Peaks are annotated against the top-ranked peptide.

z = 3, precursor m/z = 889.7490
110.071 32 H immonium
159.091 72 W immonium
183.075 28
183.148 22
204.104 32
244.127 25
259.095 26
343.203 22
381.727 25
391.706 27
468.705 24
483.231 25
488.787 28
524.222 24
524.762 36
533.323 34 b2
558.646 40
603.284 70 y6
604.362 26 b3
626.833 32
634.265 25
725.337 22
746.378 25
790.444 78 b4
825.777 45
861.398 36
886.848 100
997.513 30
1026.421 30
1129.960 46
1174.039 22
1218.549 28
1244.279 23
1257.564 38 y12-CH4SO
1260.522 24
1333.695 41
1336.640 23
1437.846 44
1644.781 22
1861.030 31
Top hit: (tmtpro)-LDAWEEAQVEFM(ox)ASHGNDAAR
Confidence: possible
Competing matches: none
Observed mass: 2666.225 Da

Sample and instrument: The sample was taken from Homo sapiens. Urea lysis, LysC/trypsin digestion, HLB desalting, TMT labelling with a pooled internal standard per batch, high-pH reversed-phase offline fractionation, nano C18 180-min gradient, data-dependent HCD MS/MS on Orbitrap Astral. Recorded for this sample: run type: fraction series; material: spinal cord tissue; extract: high-pH reversed-phase peptide fraction; fraction: 58. Digestion was done with trypsin. Instrument used: Orbitrap Astral. Fragmentation used: HCD.